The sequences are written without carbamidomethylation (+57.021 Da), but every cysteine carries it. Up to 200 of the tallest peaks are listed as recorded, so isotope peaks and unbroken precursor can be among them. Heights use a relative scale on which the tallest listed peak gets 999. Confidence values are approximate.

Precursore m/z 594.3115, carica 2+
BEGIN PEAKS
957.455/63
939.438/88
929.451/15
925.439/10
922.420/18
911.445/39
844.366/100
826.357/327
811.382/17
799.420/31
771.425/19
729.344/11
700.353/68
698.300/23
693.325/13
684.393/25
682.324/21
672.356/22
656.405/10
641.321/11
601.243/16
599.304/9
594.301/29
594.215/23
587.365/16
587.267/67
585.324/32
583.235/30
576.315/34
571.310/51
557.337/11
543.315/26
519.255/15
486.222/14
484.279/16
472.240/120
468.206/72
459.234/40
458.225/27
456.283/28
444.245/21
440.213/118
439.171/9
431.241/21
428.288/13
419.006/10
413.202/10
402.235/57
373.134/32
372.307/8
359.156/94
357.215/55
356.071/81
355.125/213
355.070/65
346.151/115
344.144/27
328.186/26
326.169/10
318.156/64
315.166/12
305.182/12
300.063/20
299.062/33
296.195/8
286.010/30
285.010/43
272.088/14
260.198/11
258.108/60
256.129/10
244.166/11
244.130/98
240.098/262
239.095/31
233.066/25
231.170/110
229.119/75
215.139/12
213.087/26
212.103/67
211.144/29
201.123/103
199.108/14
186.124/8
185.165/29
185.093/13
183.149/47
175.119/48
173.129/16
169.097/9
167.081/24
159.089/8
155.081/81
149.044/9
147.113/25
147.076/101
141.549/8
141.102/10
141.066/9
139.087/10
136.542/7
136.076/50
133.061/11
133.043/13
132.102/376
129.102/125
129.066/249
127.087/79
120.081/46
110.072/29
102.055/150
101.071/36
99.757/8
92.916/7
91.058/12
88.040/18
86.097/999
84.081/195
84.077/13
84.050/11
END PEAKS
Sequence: EQDIDKDLVI
Assignment confidence: very high
Mods: none
Chemical formula: C51H86N12O20
Precursor mass error: +0.3 ppm
Matched intensity: 58%
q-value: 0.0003
Source protein: SPARC (SPARC, A0A8I3MWF4)
Protein's organism: Canis lupus
What each peak is: immonium K-NH3 (84.08) | immonium L/I (86.10) | immonium D (88.04) | immonium Q (101.07) | a1 (102.06) | y1 (132.10) | int(DI-CO) (201.12) | int(DI) (229.12) | y2 (231.17) | b2-H2O (240.10) | int(DK) (244.13) | b2 (258.11) | int(DLV) (328.19) | int(DID) (344.14) | b3-H2O (355.13) | int(IDK) (357.22) | int(DKD) (359.16) | b3 (373.13) | int(KDLV) (456.28) | a4 (458.23) | b4-H2O (468.21) | int(DIDK) (472.24) | b4 (486.22) | b5-H2O (583.24) | y5 (587.37) | b5 (601.24) | y6-H2O (684.39) | b6 (729.34) | b7-H2O (826.36) | b7 (844.37) | a8 (929.45) | b8-H2O (939.44) | b8 (957.46)

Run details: The analysed material came from Canis lupus familiaris. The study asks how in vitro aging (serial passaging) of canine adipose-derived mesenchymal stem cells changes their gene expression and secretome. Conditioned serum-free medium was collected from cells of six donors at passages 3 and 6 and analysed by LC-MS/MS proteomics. Conditions of this sample: strain: adipose-derived mesenchymal stem cells; material: secretome (conditioned culture medium); health: healthy donor; medium: serum-free DMEM low glucose, 48 h; extract: TCA/deoxycholate protein precipitation, trypsin digest. Proteins were cut into peptides with trypsin. The experiment used Q Exactive Plus as its mass spectrometer.